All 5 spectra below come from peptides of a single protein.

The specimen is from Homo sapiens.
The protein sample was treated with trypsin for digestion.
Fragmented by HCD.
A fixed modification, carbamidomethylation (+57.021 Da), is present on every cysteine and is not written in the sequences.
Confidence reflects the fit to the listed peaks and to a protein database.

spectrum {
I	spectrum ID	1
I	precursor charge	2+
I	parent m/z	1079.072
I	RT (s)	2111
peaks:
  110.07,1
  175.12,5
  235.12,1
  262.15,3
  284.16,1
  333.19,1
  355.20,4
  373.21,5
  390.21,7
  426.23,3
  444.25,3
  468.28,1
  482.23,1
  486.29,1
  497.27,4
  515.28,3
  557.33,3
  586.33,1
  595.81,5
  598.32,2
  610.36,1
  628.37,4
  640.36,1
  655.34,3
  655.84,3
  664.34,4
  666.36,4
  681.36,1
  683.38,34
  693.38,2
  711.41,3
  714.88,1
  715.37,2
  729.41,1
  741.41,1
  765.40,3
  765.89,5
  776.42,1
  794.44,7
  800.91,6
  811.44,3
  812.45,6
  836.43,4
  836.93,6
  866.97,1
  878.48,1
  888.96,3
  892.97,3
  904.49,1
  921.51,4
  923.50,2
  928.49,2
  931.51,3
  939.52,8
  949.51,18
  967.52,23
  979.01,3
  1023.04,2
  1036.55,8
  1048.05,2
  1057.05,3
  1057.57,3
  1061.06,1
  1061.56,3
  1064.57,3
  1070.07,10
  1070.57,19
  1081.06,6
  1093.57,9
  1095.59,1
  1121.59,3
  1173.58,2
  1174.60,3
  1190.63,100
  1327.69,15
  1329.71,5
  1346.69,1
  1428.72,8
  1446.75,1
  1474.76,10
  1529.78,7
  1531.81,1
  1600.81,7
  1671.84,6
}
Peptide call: LSTALAATTHPGPQQPPVGASR
Probability: 99%
Fragment ions: y12 (1190.63) | y7 (683.38) | b10 (967.52) | prec-NH3 2+ (1070.57) | b10-H2O (949.51) | y13 (1327.69) | b15 (1474.76) | prec-H2O 2+ (1070.07) | y11 (1093.57) | y10 (1036.55) | a10 (939.52) | y14 (1428.72) | y15 (1529.78) | y4 (390.21) | y16 (1600.81) | b9-H2O (812.45) | y16 2+ (800.91) | y17 2+ M+1 (836.93) | y17 (1671.84) | y1 (175.12) | y12 2+ (595.81) | y15 2+ M+1 (765.89) | b4 (373.21) | y13 2+ (664.34) | b7 (628.37) | b4-H2O (355.20) | y7-NH3 (666.36) | y17 2+ (836.43) | y18 2+ (892.97) | y8 (811.44) | b12 (1121.59) | y20 2+ (979.01) | b6 (557.33) | y15 2+ (765.40) | b11 (1064.57) | y13-H2O 2+ M+1 (655.84) | y13-H2O 2+ (655.34) | b8-H2O (711.41) | y2 (262.15) | y19 2+ (928.49) | b7-H2O (610.36) | y14 2+ (714.88) | b5-H2O (468.28) | y3 (333.19) | y6 (586.33) | b8 (729.41) | b5 (486.29) | b14 (1346.69) | internal HP (235.12) | b3-H2O (284.16) | imm H (110.07)

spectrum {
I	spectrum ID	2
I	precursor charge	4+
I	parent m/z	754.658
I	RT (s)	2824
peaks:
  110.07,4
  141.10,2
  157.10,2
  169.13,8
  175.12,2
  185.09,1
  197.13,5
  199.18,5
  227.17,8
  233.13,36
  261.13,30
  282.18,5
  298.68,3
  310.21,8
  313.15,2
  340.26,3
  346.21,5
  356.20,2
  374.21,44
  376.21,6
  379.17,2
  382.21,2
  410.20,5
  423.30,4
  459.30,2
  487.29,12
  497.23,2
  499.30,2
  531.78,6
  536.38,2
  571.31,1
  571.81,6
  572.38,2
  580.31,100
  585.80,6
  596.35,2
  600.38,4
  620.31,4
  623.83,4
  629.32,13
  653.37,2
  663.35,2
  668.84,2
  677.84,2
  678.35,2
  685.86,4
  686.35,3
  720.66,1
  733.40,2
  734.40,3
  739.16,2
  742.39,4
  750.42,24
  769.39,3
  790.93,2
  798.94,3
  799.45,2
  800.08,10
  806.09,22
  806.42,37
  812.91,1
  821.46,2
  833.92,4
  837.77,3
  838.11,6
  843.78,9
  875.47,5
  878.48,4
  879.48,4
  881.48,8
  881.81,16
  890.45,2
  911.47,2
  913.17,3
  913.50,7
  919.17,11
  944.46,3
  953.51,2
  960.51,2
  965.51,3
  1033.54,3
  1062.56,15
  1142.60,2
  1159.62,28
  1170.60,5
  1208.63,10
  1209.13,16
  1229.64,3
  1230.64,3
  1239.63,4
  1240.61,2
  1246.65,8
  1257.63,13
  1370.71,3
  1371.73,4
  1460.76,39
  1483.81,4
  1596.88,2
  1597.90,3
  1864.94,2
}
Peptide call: M(ox)LLLLPEAGRPALSPGHSPPSGAPGPPAGVR
Probability: 99%
Fragment ions: y13 2+ (580.31) | b3 (374.21) | y26 3+ M+1 (806.42) | a2 (233.13) | b2 (261.13) | y13 (1159.62) | y8 (750.42) | y26 3+ (806.09) | y28 3+ M+1 (881.81) | y26 2+ M+1 (1209.13) | y12 (1062.56) | b4 (487.29) | y29 3+ (919.17) | y26 2+ (1208.63) | y27 3+ (843.78) | y14 (1246.65) | y28 3+ (881.48) | internal LL (227.17) | b3-CH4SO (310.21) | y13-NH3 2+ (571.81) | y12 2+ (531.78) | internal PAL (282.18) | a3 (346.21) | internal LL-CO (199.18) | b2-CH4SO (197.13) | internal PPSGA (410.20) | y14 2+ (623.83) | b5 (600.38) | y10 M+1 (879.48) | b29 2+ (1371.73) | imm H (110.07) | b4-CH4SO (423.30) | y10 (878.48) | y11 (965.51) | internal LLL (340.26) | y6 2+ (298.68) | y14-NH3 M+1 (1230.64) | y17 2+ (769.39) | y14-NH3 (1229.64) | y7 (653.37) | a4 (459.30) | a5 (572.38) | y6 (596.35) | y21 2+ (953.51) | y13-NH3 (1142.60) | y8-NH3 (733.40) | internal PSGA (313.15) | y1 (175.12) | b5-CH4SO (536.38) | y9 (821.46) | b3-H2O (356.20) | internal SPGH (379.17) | y5 (499.30) | internal GV (157.10) | internal SP (185.09) | y18 2+ (812.91) | y13-H2O 2+ (571.31)

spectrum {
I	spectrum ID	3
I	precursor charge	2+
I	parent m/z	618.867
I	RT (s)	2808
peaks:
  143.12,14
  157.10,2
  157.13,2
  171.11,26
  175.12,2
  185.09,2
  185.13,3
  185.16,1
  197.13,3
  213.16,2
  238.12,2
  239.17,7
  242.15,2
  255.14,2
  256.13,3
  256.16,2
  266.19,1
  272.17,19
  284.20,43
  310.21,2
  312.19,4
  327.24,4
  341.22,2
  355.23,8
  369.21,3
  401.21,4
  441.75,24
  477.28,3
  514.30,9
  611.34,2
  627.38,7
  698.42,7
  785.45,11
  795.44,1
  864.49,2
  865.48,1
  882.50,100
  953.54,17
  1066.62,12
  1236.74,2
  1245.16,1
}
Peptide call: AVLAPSAILQ(deam)PR
Probability: 99%
Fragment ions: y8 (882.50) | b3 (284.20) | b2 (171.11) | y8 2+ (441.75) | y2 (272.17) | y9 (953.54) | a2 (143.12) | y10 (1066.62) | y7 (785.45) | y4 (514.30) | b4 (355.23) | y6 (698.42) | y5 (627.38) | a4 (327.24) | y3 (401.21) | internal APS (256.13) | internal LAPS (369.21) | internal LA (185.13) | y9 2+ (477.28) | internal APS-H2O (238.12) | internal PSAILQ(deam) (611.34) | internal PS (185.09) | internal LA-CO (157.13) | y2-NH3 (255.14) | y8-H2O (864.49) | internal VL (213.16) | internal PS-CO (157.10) | y1 (175.12) | y8-NH3 (865.48) | b3-H2O (266.19) | internal VL-CO (185.16)

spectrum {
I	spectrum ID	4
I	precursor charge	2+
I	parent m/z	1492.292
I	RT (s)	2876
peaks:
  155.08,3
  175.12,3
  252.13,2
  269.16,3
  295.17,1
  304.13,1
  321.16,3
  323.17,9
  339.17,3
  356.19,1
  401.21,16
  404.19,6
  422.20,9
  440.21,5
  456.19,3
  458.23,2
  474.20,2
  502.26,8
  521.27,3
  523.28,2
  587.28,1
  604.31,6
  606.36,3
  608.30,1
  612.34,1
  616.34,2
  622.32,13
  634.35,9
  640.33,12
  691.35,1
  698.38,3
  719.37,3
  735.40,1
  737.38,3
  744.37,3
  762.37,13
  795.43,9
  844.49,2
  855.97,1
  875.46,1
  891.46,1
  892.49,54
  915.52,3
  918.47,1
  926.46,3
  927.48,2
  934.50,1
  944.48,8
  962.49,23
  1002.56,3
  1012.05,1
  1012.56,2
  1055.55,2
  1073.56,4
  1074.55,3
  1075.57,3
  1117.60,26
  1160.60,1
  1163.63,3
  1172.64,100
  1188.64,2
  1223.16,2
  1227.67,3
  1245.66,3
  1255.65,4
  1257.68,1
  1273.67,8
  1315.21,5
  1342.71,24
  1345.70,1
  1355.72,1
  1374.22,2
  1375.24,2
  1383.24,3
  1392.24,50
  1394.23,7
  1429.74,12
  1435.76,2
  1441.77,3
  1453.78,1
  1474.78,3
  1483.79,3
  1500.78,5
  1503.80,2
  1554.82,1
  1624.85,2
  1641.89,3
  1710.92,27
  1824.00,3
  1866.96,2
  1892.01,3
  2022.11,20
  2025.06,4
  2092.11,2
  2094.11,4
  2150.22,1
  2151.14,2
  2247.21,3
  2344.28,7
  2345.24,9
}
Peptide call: LSPGPSTPPGAPTLPLASPGAPQPPPVTPER
Probability: 99%
Fragment ions: y24 2+ (1172.64) | y8 (892.49) | y29 2+ (1392.24) | y17 (1710.92) | y10 (1117.60) | y13 (1342.71) | b11 (962.49) | y20 (2022.11) | y3 (401.21) | b7-H2O (622.32) | b7 (640.33) | y14 (1429.74) | y7 (795.43) | internal PQP (323.17) | b11-H2O (944.48) | b14 (1273.67) | y4 (502.26) | y24 (2344.28) | y27 2+ (1315.21) | internal PGPST (440.21) | y15 (1500.78) | b14-H2O (1255.65) | internal SPGP (339.17) | internal PG (155.08) | y12 (1245.66) | b18 (1641.89) | y1 (175.12) | y6 (698.38) | b16 (1483.79) | y20-H2O 2+ (1002.56) | y29-H2O 2+ (1383.24) | y18 (1824.00) | b8 (737.38) | y23 (2247.21) | b6-H2O (521.27) | b8-H2O (719.37) | y22 2+ (1075.57) | y24-H2O 2+ (1163.63) | y25 2+ (1223.16) | internal PGP (252.13) | y11 (1188.64) | internal PQPPPV (616.34) | internal PLASPG (523.28) | y30 2+ (1435.76) | b23 (2092.11) | y8-NH3 (875.46) | b13 (1160.60) | y26-H2O 2+ (1257.68) | a11 (934.50) | b10 (891.46) | a7 (612.34) | y17 2+ (855.97)

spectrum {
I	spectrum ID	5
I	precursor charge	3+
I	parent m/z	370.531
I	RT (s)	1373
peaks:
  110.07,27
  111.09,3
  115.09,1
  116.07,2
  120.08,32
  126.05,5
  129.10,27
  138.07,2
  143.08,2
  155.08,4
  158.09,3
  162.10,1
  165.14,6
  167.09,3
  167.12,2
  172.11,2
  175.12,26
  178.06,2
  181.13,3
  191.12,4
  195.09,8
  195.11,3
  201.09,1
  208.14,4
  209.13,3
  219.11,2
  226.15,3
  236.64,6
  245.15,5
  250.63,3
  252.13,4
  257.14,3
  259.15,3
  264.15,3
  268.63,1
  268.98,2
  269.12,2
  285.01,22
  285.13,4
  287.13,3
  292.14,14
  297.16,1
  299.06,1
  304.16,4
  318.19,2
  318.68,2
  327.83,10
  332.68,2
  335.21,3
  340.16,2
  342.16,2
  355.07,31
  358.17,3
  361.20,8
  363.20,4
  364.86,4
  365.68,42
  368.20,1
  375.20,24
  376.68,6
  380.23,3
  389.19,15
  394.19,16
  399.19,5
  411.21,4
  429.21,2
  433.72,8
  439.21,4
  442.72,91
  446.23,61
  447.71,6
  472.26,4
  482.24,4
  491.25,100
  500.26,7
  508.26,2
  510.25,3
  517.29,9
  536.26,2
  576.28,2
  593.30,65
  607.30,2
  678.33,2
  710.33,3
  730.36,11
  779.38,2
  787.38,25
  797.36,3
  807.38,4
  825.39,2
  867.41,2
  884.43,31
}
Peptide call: KPPGHFAAER
Probability: 99%
Fragment ions: y9 2+ (491.25) | y8 2+ (442.72) | y5 (593.30) | y4 (446.23) | y6 2+ (365.68) | imm F (120.08) | y8 (884.43) | imm H (110.07) | y1 (175.12) | y7 (787.38) | y3 (375.20) | y7 2+ (394.19) | internal PPGH (389.19) | internal PGH (292.14) | y6 (730.36) | y9 3+ (327.83) | b5 (517.29) | y8-H2O 2+ (433.72) | internal GH (195.09) | b5-NH3 (500.26) | y9-H2O 2+ (482.24) | internal PGHF (439.21) | internal HF (285.13) | prec-NH3 3+ (364.86) | internal FA-CO (191.12) | b2-H2O (208.14) | internal PPG (252.13) | y2 (304.16) | b4-NH3 (363.20) | internal PG (155.08) | internal HF-CO (257.14) | b5 2+ (259.15) | internal PP (195.11) | b2 (226.15) | b5-NH3 2+ (250.63) | y1-NH3 (158.09) | b4 (380.23) | internal PGHFA (510.25) | internal GH-CO (167.09) | y2-NH3 (287.13) | b2-NH3 (209.13) | y3-NH3 (358.17) | internal FA (219.11) | internal PPGHF (536.26) | y4-NH3 (429.21) | internal GHF (342.16) | internal AA (143.08) | y5-NH3 (576.28) | y8-NH3 (867.41) | internal PP-CO (167.12) | internal PPGHFA (607.30) | b6 2+ (332.68) | internal AE (201.09) | b7 2+ (368.20) | internal AA-CO (115.09) | y5 2+ (297.16)

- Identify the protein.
  von Willebrand factor C and EGF domain-containing protein (VWCE, Q96DN2).

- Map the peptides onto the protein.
  KPPGHFAAER (28-37), AVLAPSAILQPR (267-278), MLLLLPEAGRPALSPGHSPPSGAPGPPAGVR (284-314), LSPGPSTPPGAPTLPLASPGAPQPPPVTPER (844-874), LSTALAATTHPGPQQPPVGASR (928-949).

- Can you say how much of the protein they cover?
  11% of the protein: 106 of 955 residues.